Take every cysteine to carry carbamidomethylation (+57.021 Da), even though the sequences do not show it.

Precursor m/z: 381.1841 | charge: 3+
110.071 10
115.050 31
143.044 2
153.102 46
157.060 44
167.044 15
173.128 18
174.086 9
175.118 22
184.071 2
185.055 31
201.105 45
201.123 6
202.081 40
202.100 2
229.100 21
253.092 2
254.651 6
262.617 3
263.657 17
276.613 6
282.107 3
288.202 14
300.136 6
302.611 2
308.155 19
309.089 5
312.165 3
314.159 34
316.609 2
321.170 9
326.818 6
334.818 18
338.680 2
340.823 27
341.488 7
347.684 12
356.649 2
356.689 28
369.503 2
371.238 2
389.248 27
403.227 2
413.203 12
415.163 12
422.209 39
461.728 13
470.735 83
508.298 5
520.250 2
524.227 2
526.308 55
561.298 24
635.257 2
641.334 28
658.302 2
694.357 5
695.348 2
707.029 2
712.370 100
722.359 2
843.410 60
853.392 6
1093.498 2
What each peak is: 712.37 [y6]; 470.74 [y8^2]; 843.41 [y7]; 526.31 [y4]; 201.11 [internal PM-CO]; 202.08 [b2]; 422.21 [y7^2]; 314.16 [y8^3]; 185.06 [b2-NH3]; 641.33 [y5]; 356.69 [y6^2]; 389.25 [y3]; 175.12 [y1]; 229.10 [internal PM]; 263.66 [y4^2]; 288.20 [y2]; 461.73 [y8-H2O^2]; 347.68 [y6-H2O^2]; 415.16 [internal PMAD]; 413.20 [y7-H2O^2]; 110.07 [imm(H)]; 174.09 [a2]; 321.17 [y5^2]; 300.14 [internal PMA]; 254.65 [y4-H2O^2]; 508.30 [y4-H2O]; 694.36 [y6-H2O]; 312.17 [y5-H2O^2]; 282.11 [b3-NH3]; 184.07 [b2-H2O]; 253.09 [internal DH]; 695.35 [y6-NH3]; 371.24 [y3-H2O]
Suggested sequence: SNPMADHTLR (99%)
Mods: none
Elemental formula: C46H76N16O16S
Error: -3.6 ppm
Intensity explained: 71%
Backbone bonds with an ion: 8 of 9
Organism: Homo sapiens
Observed mass: 1140.530 Da

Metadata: The analysed material came from Homo sapiens. Fragment ions were generated by HCD.